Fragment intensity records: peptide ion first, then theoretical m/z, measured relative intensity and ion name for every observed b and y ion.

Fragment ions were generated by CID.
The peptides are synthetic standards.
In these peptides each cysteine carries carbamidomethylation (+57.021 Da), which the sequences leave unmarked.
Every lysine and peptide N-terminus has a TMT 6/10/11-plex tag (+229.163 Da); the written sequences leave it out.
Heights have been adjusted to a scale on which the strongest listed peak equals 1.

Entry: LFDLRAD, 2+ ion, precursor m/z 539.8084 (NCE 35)
mz = 343.254 rel_int = 0.03 annotation = b1
mz = 437.771 rel_int = 0.13 annotation = b5++
mz = 473.290 rel_int = 0.05 annotation = b6++
mz = 474.267 rel_int = 0.99 annotation = y4
mz = 490.323 rel_int = 0.03 annotation = b2
mz = 605.350 rel_int = 1.00 annotation = b3
mz = 718.434 rel_int = 0.02 annotation = b4
mz = 736.362 rel_int = 0.03 annotation = y6

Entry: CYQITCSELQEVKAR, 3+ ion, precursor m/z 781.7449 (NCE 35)
mz = 246.156 rel_int = 0.06 annotation = y2
mz = 302.211 rel_int = 0.03 annotation = y3++
mz = 351.745 rel_int = 0.29 annotation = y4++
mz = 390.201 rel_int = 0.32 annotation = b1
mz = 416.266 rel_int = 0.18 annotation = y5++
mz = 480.295 rel_int = 0.15 annotation = y6++
mz = 536.837 rel_int = 0.91 annotation = y7++
mz = 553.264 rel_int = 0.15 annotation = b2
mz = 601.359 rel_int = 0.44 annotation = y8++
mz = 603.414 rel_int = 0.32 annotation = y3
mz = 644.875 rel_int = 0.56 annotation = y9++
mz = 681.323 rel_int = 0.88 annotation = b3
mz = 702.482 rel_int = 0.65 annotation = y4
mz = 724.890 rel_int = 0.50 annotation = y10++
mz = 775.414 rel_int = 0.53 annotation = y11++
mz = 794.407 rel_int = 0.53 annotation = b4
mz = 831.525 rel_int = 0.91 annotation = y5
mz = 895.455 rel_int = 0.71 annotation = b5
mz = 959.584 rel_int = 0.53 annotation = y6
mz = 977.517 rel_int = 0.94 annotation = y14++
mz = 1049.539 rel_int = 0.65 annotation = b13++
mz = 1055.485 rel_int = 0.26 annotation = b6
mz = 1072.668 rel_int = 0.29 annotation = y7
mz = 1085.058 rel_int = 1.00 annotation = b14++
mz = 1142.517 rel_int = 0.09 annotation = b7
mz = 1201.710 rel_int = 0.06 annotation = y8
mz = 1271.560 rel_int = 0.50 annotation = b8
mz = 1288.742 rel_int = 0.18 annotation = y9
mz = 1384.644 rel_int = 0.15 annotation = b9
mz = 1448.773 rel_int = 0.15 annotation = y10
mz = 1549.821 rel_int = 0.12 annotation = y11
mz = 1641.745 rel_int = 0.09 annotation = b11

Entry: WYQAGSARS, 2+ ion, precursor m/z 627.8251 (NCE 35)
mz = 262.151 rel_int = 0.02 annotation = y2
mz = 333.188 rel_int = 0.02 annotation = y3
mz = 416.250 rel_int = 0.32 annotation = b1
mz = 420.220 rel_int = 0.03 annotation = y4
mz = 477.242 rel_int = 0.13 annotation = y5
mz = 548.279 rel_int = 0.23 annotation = y6
mz = 575.304 rel_int = 1.00 annotation = b8++
mz = 579.313 rel_int = 0.27 annotation = b2
mz = 676.337 rel_int = 0.21 annotation = y7
mz = 707.371 rel_int = 0.41 annotation = b3
mz = 778.409 rel_int = 0.28 annotation = b4
mz = 835.430 rel_int = 0.19 annotation = b5
mz = 839.401 rel_int = 0.65 annotation = y8
mz = 922.462 rel_int = 0.21 annotation = b6
mz = 993.499 rel_int = 0.16 annotation = b7

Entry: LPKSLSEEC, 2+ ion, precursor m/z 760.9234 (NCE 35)
mz = 308.091 rel_int = 0.02 annotation = y2
mz = 343.254 rel_int = 0.34 annotation = b1
mz = 442.802 rel_int = 0.12 annotation = b4++
mz = 499.344 rel_int = 0.17 annotation = b5++
mz = 524.166 rel_int = 0.01 annotation = y4
mz = 542.860 rel_int = 0.15 annotation = b6++
mz = 589.800 rel_int = 0.07 annotation = y8++
mz = 607.381 rel_int = 0.51 annotation = b7++
mz = 637.250 rel_int = 0.05 annotation = y5
mz = 671.903 rel_int = 0.75 annotation = b8++
mz = 724.282 rel_int = 0.05 annotation = y6
mz = 797.565 rel_int = 0.05 annotation = b3
mz = 884.597 rel_int = 0.02 annotation = b4
mz = 997.681 rel_int = 0.03 annotation = b5
mz = 1081.540 rel_int = 0.02 annotation = y7
mz = 1084.713 rel_int = 0.03 annotation = b6
mz = 1178.592 rel_int = 1.00 annotation = y8
mz = 1213.756 rel_int = 0.03 annotation = b7
mz = 1342.798 rel_int = 0.03 annotation = b8

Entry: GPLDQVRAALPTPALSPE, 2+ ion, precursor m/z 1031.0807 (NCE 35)
mz = 332.145 rel_int = 0.01 annotation = y3
mz = 497.328 rel_int = 0.03 annotation = b3
mz = 569.333 rel_int = 0.03 annotation = b9++
mz = 611.843 rel_int = 0.02 annotation = y12++
mz = 612.355 rel_int = 0.44 annotation = b4
mz = 613.319 rel_int = 0.17 annotation = y6
mz = 625.875 rel_int = 0.04 annotation = b10++
mz = 674.401 rel_int = 0.03 annotation = b11++
mz = 724.925 rel_int = 0.06 annotation = b12++
mz = 725.407 rel_int = 0.07 annotation = y14++
mz = 740.414 rel_int = 0.05 annotation = b5
mz = 773.451 rel_int = 0.03 annotation = b13++
mz = 808.970 rel_int = 0.56 annotation = b14++
mz = 811.420 rel_int = 0.08 annotation = y8
mz = 839.482 rel_int = 0.04 annotation = b6
mz = 865.512 rel_int = 0.36 annotation = b15++
mz = 909.028 rel_int = 1.00 annotation = b16++
mz = 924.504 rel_int = 0.04 annotation = y9
mz = 957.554 rel_int = 0.02 annotation = b17++
mz = 995.584 rel_int = 0.03 annotation = b7
mz = 1066.621 rel_int = 0.03 annotation = b8
mz = 1137.658 rel_int = 0.13 annotation = b9
mz = 1222.679 rel_int = 0.18 annotation = y12
mz = 1250.742 rel_int = 0.50 annotation = b10
mz = 1321.747 rel_int = 0.04 annotation = y13
mz = 1347.795 rel_int = 0.01 annotation = b11
mz = 1448.842 rel_int = 0.17 annotation = b12
mz = 1449.806 rel_int = 0.36 annotation = y14
mz = 1564.833 rel_int = 0.03 annotation = y15
mz = 1616.932 rel_int = 0.03 annotation = b14
mz = 1730.016 rel_int = 0.06 annotation = b15
mz = 1774.970 rel_int = 0.04 annotation = y17
mz = 1817.048 rel_int = 0.06 annotation = b16

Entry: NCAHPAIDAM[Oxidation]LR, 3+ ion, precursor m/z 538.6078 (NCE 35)
mz = 288.203 rel_int = 0.02 annotation = y2
mz = 356.674 rel_int = 0.56 annotation = b4++
mz = 405.200 rel_int = 0.07 annotation = b5++
mz = 440.718 rel_int = 0.33 annotation = b6++
mz = 451.742 rel_int = 0.94 annotation = y8++
mz = 497.261 rel_int = 0.06 annotation = b7++
mz = 504.244 rel_int = 0.09 annotation = b2
mz = 506.276 rel_int = 0.19 annotation = y4
mz = 520.271 rel_int = 0.02 annotation = y9++
mz = 554.774 rel_int = 0.19 annotation = b8++
mz = 555.790 rel_int = 0.17 annotation = y10++
mz = 575.281 rel_int = 0.43 annotation = b3
mz = 590.293 rel_int = 0.06 annotation = b9++
mz = 621.302 rel_int = 0.24 annotation = y5
mz = 663.810 rel_int = 0.07 annotation = b10++
mz = 712.340 rel_int = 1.00 annotation = b4
mz = 720.352 rel_int = 0.04 annotation = b11++
mz = 734.387 rel_int = 0.39 annotation = y6
mz = 805.424 rel_int = 0.17 annotation = y7
mz = 902.476 rel_int = 0.41 annotation = y8

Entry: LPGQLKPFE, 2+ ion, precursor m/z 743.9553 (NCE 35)
mz = 295.129 rel_int = 0.01 annotation = y2
mz = 343.254 rel_int = 0.42 annotation = b1
mz = 392.182 rel_int = 0.07 annotation = y3
mz = 440.307 rel_int = 0.01 annotation = b2
mz = 497.328 rel_int = 0.01 annotation = b3
mz = 548.368 rel_int = 0.38 annotation = b6++
mz = 572.832 rel_int = 0.19 annotation = y8++
mz = 596.895 rel_int = 0.02 annotation = b7++
mz = 625.387 rel_int = 0.06 annotation = b4
mz = 670.429 rel_int = 0.17 annotation = b8++
mz = 749.440 rel_int = 0.06 annotation = y4
mz = 862.524 rel_int = 0.06 annotation = y5
mz = 990.582 rel_int = 0.02 annotation = y6
mz = 1047.604 rel_int = 0.03 annotation = y7
mz = 1095.729 rel_int = 0.06 annotation = b6
mz = 1144.656 rel_int = 1.00 annotation = y8

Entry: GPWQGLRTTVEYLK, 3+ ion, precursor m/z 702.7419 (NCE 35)
mz = 287.192 rel_int = 0.14 annotation = b1
mz = 376.276 rel_int = 0.72 annotation = y1
mz = 384.244 rel_int = 0.02 annotation = b2
mz = 440.771 rel_int = 0.02 annotation = y5++
mz = 489.360 rel_int = 0.51 annotation = y2
mz = 491.295 rel_int = 0.07 annotation = y6++
mz = 512.798 rel_int = 0.23 annotation = b7++
mz = 541.818 rel_int = 0.16 annotation = y7++
mz = 563.322 rel_int = 0.09 annotation = b8++
mz = 570.324 rel_int = 0.30 annotation = b3
mz = 613.846 rel_int = 0.19 annotation = b9++
mz = 619.869 rel_int = 0.12 annotation = y8++
mz = 652.423 rel_int = 1.00 annotation = y3
mz = 663.380 rel_int = 0.21 annotation = b10++
mz = 676.411 rel_int = 0.12 annotation = y9++
mz = 727.901 rel_int = 0.67 annotation = b11++
mz = 755.404 rel_int = 0.30 annotation = b5
mz = 768.951 rel_int = 0.09 annotation = y11++
mz = 781.466 rel_int = 0.70 annotation = y4
mz = 809.433 rel_int = 0.53 annotation = b12++
mz = 861.991 rel_int = 0.09 annotation = y12++
mz = 865.975 rel_int = 0.33 annotation = b13++
mz = 868.488 rel_int = 0.33 annotation = b6
mz = 880.534 rel_int = 0.37 annotation = y5
mz = 910.517 rel_int = 0.84 annotation = y13++
mz = 981.582 rel_int = 0.30 annotation = y6
mz = 1082.630 rel_int = 0.23 annotation = y7
mz = 1226.684 rel_int = 0.02 annotation = b9
mz = 1325.753 rel_int = 0.02 annotation = b10
mz = 1454.795 rel_int = 0.05 annotation = b11
mz = 1730.943 rel_int = 0.02 annotation = b13

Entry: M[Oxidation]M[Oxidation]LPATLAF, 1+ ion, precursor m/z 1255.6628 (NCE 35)
mz = 377.206 rel_int = 0.03 annotation = b1
mz = 524.241 rel_int = 0.07 annotation = b2
mz = 619.345 rel_int = 0.07 annotation = y6
mz = 637.325 rel_int = 0.39 annotation = b3
mz = 732.429 rel_int = 0.04 annotation = y7
mz = 734.378 rel_int = 0.03 annotation = b4
mz = 805.415 rel_int = 0.13 annotation = b5
mz = 879.464 rel_int = 0.03 annotation = y8
mz = 906.463 rel_int = 0.25 annotation = b6
mz = 1019.547 rel_int = 0.69 annotation = b7
mz = 1090.584 rel_int = 1.00 annotation = b8